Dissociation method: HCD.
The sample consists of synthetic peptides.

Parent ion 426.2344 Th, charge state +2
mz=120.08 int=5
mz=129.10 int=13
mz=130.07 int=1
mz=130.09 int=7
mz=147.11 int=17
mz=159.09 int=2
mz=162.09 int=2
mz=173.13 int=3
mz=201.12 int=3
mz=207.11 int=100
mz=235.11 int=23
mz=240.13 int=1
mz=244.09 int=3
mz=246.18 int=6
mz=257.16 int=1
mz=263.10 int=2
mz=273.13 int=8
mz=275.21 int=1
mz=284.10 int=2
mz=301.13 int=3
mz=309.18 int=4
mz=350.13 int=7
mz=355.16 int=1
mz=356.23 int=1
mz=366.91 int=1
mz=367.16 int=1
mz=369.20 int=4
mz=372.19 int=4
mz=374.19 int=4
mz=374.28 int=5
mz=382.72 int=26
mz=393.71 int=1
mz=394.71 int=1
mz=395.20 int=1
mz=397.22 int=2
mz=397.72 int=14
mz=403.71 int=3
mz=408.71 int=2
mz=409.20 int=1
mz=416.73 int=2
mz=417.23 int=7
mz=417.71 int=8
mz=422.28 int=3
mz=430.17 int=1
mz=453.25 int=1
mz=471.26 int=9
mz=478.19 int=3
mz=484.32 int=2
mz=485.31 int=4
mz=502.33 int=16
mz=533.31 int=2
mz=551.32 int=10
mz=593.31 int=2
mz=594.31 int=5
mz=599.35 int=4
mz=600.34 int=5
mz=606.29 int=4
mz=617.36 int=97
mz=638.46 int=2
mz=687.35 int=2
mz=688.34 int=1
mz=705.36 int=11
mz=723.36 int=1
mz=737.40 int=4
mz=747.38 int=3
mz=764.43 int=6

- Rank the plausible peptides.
  SFDQKVK
Conf.: very strong, 99%
Close rivals: nothing close

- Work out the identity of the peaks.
  F immonium at 120.08, y1-H2O at 129.10, y1-NH3 at 130.09, y1 at 147.11, a2 at 207.11, b2 at 235.11, int(DQ) at 244.09, y2 at 246.18, int(QK) at 257.16, int(FD) at 263.10, y5 2+ at 309.18, b3 at 350.13, int(QKV) at 356.23, int(DQK) at 372.19, y3 at 374.28, y6 2+ at 382.72, parent-H2O 2+ at 417.23, int(DQKV) at 471.26, b4 at 478.19, y4-H2O at 484.32, y4-NH3 at 485.31, y4 at 502.33, y5-H2O at 599.35, y5-NH3 at 600.34, b5 at 606.29, y5 at 617.36, b6-H2O at 687.35, b6 at 705.36, y6 at 764.43